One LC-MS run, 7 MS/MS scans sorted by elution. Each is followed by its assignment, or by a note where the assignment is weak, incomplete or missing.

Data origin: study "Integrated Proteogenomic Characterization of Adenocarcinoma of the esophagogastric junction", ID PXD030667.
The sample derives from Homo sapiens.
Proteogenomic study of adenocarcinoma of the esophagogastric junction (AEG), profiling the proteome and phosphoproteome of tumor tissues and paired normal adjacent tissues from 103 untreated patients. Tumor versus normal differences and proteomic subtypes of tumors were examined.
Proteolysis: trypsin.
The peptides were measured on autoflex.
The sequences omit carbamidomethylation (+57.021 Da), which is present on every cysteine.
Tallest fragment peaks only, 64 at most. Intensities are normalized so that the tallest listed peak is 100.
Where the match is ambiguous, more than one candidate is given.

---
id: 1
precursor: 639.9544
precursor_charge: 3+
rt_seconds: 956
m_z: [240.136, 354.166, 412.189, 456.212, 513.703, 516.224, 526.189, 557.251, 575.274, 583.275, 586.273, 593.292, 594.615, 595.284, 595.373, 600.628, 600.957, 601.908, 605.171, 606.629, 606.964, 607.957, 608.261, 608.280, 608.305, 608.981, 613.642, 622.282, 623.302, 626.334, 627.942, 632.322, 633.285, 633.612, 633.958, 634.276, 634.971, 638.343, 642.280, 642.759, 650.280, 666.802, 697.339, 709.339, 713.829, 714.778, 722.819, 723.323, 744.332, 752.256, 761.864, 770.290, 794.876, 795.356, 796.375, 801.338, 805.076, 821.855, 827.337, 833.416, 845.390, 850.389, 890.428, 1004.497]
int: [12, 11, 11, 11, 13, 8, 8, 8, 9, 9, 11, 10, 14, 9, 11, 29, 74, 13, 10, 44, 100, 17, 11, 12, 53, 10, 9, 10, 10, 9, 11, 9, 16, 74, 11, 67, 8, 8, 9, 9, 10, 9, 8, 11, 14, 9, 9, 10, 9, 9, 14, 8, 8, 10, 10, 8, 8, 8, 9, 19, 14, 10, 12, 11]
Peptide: KTS(ph)EEEKNGSEELVEK with an M+2 precursor (45%); else KT(ph)SEEEKNGSEELVEK with an M+2 precursor (20%)
Positional isomers that this scan does not fully resolve.
Assigned peaks, assuming the first: b8^2+ at 513.703, b4 at 526.189, b5-98 at 557.251, precursor-98^3+ at 606.629, precursor-98^3+ iso1 at 606.964, precursor-18^3+ at 633.285, precursor-17^3+ at 633.612, b12^2+ at 714.778, y14-98^2+ at 794.876, y7 at 833.416, y15-98^2+ at 845.390, y9 at 1004.497

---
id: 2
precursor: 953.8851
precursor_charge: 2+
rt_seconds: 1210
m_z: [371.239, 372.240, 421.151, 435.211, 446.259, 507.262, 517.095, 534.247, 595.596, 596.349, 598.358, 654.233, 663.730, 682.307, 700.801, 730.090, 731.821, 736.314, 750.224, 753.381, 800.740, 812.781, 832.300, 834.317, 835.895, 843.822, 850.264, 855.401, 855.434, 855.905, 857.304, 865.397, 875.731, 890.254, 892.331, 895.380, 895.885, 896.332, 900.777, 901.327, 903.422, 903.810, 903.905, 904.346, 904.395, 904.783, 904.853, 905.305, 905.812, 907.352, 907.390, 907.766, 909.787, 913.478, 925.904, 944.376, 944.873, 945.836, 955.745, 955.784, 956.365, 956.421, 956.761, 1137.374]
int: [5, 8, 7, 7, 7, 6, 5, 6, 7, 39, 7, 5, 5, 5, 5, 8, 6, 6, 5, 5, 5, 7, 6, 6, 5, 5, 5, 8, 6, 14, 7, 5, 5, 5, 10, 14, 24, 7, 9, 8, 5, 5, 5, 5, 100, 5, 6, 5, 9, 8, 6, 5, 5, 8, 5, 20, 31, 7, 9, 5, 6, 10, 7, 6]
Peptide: no peptide assigned

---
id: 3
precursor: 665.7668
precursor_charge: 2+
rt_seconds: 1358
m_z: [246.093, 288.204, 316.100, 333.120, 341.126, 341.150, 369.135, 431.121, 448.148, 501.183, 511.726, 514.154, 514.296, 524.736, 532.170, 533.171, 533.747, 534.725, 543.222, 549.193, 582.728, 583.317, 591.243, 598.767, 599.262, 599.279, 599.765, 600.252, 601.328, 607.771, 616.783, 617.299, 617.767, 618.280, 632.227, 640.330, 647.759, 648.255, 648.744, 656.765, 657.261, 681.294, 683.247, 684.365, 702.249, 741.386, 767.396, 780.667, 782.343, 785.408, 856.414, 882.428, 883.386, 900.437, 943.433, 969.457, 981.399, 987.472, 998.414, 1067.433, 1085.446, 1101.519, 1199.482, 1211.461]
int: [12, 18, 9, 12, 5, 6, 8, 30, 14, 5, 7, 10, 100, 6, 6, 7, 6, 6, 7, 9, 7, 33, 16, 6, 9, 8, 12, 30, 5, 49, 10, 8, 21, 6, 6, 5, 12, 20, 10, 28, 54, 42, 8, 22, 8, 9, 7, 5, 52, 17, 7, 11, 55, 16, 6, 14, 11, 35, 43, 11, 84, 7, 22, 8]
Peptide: MNSDTTS(ph)PELR (99%)
Modified residues: phosphorylation on S7
Formula: C49H84N15O24PS
Monoisotopic mass: 1329.5272 Da
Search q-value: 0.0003
Protein match: Paired amphipathic helix protein Sin3a (SIN3A, Q96ST3)
Order not shown by the fragments: P8-E9, L10-R11
Assigned peaks: b2 at 246.093, y2 at 288.204, b3-17 at 316.100, b3 at 333.120, y5^2+ at 341.150, b4-17 at 431.121, b4 at 448.148, y4 at 514.296, b5-17 at 532.170, y9^2+ at 543.222, b5 at 549.193, y5-98 at 583.317, y10-18^2+ at 591.243, y10^2+ at 600.252, precursor-98^2+ at 616.783, b6-18 at 632.227, precursor-18^2+ at 656.765, precursor-17^2+ at 657.261, y5 at 681.294, y6-98 at 684.365, y6 at 782.343, y7-98 at 785.408, y7 at 883.386, y8-98 at 900.437, y8-17 at 981.399, y9-98 at 987.472, y8 at 998.414, y9-18 at 1067.433, y9 at 1085.446, y10-98 at 1101.519, y10 at 1199.482

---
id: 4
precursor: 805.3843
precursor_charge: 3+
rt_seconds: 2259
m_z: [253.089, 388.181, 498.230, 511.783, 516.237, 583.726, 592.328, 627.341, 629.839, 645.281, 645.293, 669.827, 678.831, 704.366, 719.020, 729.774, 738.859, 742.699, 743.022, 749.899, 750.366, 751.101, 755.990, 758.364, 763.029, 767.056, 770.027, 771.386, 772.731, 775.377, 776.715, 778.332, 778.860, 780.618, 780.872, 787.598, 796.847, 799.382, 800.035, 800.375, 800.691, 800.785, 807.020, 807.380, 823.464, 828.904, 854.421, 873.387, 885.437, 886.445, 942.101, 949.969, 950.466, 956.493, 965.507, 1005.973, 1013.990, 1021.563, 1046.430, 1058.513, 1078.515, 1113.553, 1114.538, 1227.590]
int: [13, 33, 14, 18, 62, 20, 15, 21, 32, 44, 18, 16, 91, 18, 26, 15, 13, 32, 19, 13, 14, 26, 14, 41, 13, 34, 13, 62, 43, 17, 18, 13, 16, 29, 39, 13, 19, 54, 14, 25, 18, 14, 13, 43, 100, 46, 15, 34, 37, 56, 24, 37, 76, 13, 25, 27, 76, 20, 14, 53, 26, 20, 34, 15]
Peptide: STAQQELDGKPAS(ph)PTPVIVASHT (85%)
Modified residues: phosphorylation on S13
Formula: C100H165N28O39P
Monoisotopic mass: 2413.1526 Da
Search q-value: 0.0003
Protein match: Coatomer subunit beta' (COPB2, P35606)
Order not shown by the fragments: S1-T2, G9-K10, P11-S13, P14-T15, P16-V17, I18-T23
Assigned peaks: b4 at 388.181, b5-18 at 498.230, b5 at 516.237, y6 at 627.341, y13-98^2+ at 629.839, b6 at 645.281, y13-18^2+ at 669.827, y13^2+ at 678.831, y20^3+ at 719.020, y21^3+ at 742.699, b7 at 758.364, y15^2+ at 771.386, precursor-98^3+ at 772.731, precursor-18^3+ at 799.382, y8 at 823.464, y16^2+ at 828.904, b8 at 873.387, y17^2+ at 885.437, y18^2+ at 949.969, y18^2+ iso1 at 950.466, y19^2+ at 1013.990, y10 at 1021.563, b10 at 1058.513, y21^2+ at 1113.553

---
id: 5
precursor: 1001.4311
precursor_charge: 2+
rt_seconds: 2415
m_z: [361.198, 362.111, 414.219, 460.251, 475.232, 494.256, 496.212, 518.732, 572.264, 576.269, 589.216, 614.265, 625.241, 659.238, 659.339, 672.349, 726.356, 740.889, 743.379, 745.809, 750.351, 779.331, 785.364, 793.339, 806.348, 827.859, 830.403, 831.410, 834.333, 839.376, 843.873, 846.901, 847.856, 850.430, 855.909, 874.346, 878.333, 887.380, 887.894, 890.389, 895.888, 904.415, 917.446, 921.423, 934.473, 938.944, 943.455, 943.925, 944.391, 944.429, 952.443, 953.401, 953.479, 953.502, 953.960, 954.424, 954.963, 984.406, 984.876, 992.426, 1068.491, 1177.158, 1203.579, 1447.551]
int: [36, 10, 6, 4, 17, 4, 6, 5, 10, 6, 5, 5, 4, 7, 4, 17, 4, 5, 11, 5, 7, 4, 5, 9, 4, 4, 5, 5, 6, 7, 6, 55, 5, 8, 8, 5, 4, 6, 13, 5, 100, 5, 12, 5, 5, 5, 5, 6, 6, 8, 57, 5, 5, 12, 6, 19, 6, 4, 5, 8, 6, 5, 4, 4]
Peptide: PNPPS(ph)PENTASSAPVDWR (85%); else PNPPSPENT(ph)ASSAPVDWR (5%)
Positional isomers that this scan does not fully resolve.
Modified residues: phosphorylation on S5
Formula: C83H125N24O32P
Monoisotopic mass: 2000.8629 Da
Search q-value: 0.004
Protein match: Uncharacterized protein C6orf132 (C6orf132, Q5T0Z8)
Order not shown by the fragments: P1-N2, P3-E7, N8-A10, P14-D16, W17-R18
Assigned peaks, assuming the first: y2 at 361.198, PPS(ph) internal at 362.111, b5-98 at 475.232, y5 at 672.349, y6-17 at 726.356, y6 at 743.379, y7 at 830.403, y7 iso1 at 831.410, y16-98^2+ at 846.901, y16-17^2+ at 887.380, y16^2+ at 895.888, y8 at 917.446, y17-18^2+ at 943.925, y17-17^2+ at 944.391, y17-18^2+ iso1 at 944.429, precursor-98^2+ at 952.443, precursor-18^2+ at 992.426, y11 at 1203.579

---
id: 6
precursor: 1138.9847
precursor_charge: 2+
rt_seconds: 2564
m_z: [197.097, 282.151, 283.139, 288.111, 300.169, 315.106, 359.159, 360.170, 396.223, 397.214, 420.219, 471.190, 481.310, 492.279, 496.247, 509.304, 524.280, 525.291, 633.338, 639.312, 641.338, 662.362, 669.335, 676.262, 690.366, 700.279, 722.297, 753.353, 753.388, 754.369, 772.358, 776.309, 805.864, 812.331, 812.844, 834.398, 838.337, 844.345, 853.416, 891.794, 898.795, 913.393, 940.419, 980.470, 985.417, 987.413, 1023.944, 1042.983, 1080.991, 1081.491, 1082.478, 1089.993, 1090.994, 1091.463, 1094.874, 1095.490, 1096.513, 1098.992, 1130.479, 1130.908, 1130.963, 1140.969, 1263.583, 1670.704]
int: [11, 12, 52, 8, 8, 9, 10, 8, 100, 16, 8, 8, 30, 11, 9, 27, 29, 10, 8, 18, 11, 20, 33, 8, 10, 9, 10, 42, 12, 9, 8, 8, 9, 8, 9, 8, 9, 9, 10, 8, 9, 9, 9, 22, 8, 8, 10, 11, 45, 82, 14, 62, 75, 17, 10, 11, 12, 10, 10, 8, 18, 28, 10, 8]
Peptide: PGQLICCSS(ph)VDQVNDSVYR (80%); else PGQLICCS(ph)SVDQVNDSVYR (15%)
Positional isomers that this scan does not fully resolve.
Protein match: Protein FAM171A1 (FAM171A1, Q5VUB5)
Assigned peaks, assuming the first: b3 at 283.139, b4 at 396.223, y3-17 at 420.219, a5 at 481.310, b5-17 at 492.279, b5 at 509.304, y4 at 524.280, y5 at 639.312, a6 at 641.338, b6 at 669.335, y6 at 753.353, b7-17 at 812.331, y7-18 at 834.398, y8 at 980.470, b9-98 at 985.417, precursor-98^2+ at 1089.993, y9 at 1095.490, precursor-17^2+ at 1130.479, y11-98 at 1263.583, y14-98 at 1670.704

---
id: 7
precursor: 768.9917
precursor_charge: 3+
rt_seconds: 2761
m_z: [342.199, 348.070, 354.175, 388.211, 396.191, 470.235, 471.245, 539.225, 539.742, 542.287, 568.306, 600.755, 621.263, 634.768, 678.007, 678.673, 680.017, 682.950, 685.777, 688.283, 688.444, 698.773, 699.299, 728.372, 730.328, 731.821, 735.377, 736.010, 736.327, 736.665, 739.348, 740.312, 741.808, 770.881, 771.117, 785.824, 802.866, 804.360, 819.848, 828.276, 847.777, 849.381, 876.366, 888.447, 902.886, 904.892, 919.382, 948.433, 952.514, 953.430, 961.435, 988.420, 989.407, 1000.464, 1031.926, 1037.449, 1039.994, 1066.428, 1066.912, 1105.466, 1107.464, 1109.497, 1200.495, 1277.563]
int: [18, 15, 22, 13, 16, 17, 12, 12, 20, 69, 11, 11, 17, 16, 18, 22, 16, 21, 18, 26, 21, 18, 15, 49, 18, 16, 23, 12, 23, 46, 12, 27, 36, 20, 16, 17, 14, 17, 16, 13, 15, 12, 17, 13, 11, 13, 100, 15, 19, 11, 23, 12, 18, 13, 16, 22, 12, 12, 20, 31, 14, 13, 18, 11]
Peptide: DASQHPDPAWYQT(ph)WPGPGSK (90%)
Modified residues: phosphorylation on T13
Formula: C101H138N27O34P
Monoisotopic mass: 2303.9637 Da
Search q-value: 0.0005
Protein match: Vinexin (SORBS3, O60504)
Order not shown by the fragments: D1-H5, P6-A9, Q12-T13, P15-G16, P17-K20
Assigned peaks: y4 at 388.211, y9-98^2+ at 470.235, b5 at 539.225, y6 at 542.287, y10^2+ at 600.755, b11^2+ at 634.768, y7 at 728.372, precursor-98^3+ at 736.327, precursor-98^3+ iso1 at 736.665, b13-98^2+ at 740.312, b9 at 919.382, y9 at 1037.449, b10 at 1105.466, y10 at 1200.495